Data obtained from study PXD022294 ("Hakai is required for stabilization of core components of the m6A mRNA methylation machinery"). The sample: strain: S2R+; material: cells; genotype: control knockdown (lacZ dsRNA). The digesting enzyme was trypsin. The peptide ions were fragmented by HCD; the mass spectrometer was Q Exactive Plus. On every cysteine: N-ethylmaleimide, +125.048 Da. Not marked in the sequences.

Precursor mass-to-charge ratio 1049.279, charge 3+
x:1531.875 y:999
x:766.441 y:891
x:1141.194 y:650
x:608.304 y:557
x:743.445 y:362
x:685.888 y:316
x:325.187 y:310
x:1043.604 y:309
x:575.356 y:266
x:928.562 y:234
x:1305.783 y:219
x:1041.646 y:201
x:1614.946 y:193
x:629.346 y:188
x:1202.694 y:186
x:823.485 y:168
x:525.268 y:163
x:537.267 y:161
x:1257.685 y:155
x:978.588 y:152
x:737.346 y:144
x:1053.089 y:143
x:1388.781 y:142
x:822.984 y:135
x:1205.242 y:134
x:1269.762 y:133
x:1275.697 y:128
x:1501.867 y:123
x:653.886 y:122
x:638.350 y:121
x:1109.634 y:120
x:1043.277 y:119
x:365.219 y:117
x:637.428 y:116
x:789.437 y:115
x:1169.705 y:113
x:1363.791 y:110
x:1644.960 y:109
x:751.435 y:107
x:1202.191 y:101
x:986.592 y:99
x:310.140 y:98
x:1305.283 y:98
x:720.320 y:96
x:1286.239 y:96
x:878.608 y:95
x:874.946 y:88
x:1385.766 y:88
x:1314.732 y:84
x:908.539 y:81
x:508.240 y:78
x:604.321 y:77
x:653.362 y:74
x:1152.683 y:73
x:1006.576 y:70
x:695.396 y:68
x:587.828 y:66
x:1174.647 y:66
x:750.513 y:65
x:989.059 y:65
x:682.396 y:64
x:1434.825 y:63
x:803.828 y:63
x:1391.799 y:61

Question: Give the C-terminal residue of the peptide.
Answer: K = lysine.

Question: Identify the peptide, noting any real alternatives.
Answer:
- (pyro)-QTPLNAEKPLVTLLLPAGHQIGKPAPLFAK: 99%

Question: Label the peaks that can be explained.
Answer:
- 310.14: b3
- 325.19: int(PLN)
- 365.22: y3
- 525.27: int(PLNAE)
- 537.27: b5
- 575.36: y5
- 587.83: b11^2
- 604.32: int(PAGHQI)
- 608.30: b6
- 629.35: b12-H2O^2
- 637.43: int(PLVTLL)
- 638.35: b12^2
- 653.36: int(PLNAEK)
- 653.89: y12^2
- 682.40: y13^2
- 685.89: b13-H2O^2
- 720.32: b7-NH3
- 737.35: b7
- 743.45: y7
- 751.44: b14^2
- 766.44: y15^2
- 822.98: y16^2
- 823.49: y16^2 M+1
- 928.56: y9
- 978.59: y28^3
- 986.59: y19^2
- 989.06: b19^2
- 1041.65: y10
- 1043.28: precursor-H2O^3
- 1043.60: precursor-NH3^3
- 1053.09: b20^2
- 1109.63: b21^2
- 1141.19: y22^2
- 1152.68: y11-NH3
- 1169.71: y11
- 1174.65: b11
- 1202.19: b23^2
- 1202.69: b23^2 M+1
- 1205.24: y23^2
- 1257.69: b12-H2O
- 1269.76: y24^2
- 1275.70: b12
- 1286.24: b25^2
- 1305.28: y25^2
- 1305.78: y25^2 M+1
- 1363.79: y13
- 1388.78: b13
- 1434.83: y14
- 1501.87: b14
- 1531.88: y15
- 1614.95: b15
- 1644.96: y16